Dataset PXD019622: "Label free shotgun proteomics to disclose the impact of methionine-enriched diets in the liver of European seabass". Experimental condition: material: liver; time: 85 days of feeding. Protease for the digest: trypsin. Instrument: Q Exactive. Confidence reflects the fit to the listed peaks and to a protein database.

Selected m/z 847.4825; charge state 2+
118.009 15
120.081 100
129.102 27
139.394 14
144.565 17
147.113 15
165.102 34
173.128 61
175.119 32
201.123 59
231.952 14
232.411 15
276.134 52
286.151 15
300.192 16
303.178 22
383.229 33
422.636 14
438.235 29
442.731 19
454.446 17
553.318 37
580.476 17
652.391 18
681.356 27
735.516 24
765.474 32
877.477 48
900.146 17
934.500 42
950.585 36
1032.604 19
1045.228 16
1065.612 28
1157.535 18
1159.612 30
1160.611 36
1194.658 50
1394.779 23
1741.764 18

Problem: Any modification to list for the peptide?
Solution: Negative.

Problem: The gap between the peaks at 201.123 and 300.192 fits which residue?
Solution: Gap of 99.069 observed, consistent with residue mass 99.068 for valine (V).

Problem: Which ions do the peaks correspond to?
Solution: 175.119 y1 +R | 303.178 y2 +Q | 553.318 y4 +HI | 652.391 y5 +V | 765.474 y6 +L | 950.585 y8 +GK | 1065.612 y9 +D | 1194.658 y10 +E | 1394.779 y12 +TV | 201.123 b2 +SI | 300.192 b3 +V | 286.151 y2-NH3 | 383.229 b4-H2O | 173.128 a2

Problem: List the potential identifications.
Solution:
- SIVTVEDGKLVHIQR, probability 99%
Probably mixed in: FQDSGPQGPVGSVYQK (2+, m/z 847.41): 147.113 y1 | 276.134 b2 | 438.235 y3 | 681.356 y6 | 877.477 y8 | 934.500 y9 | 1159.612 y11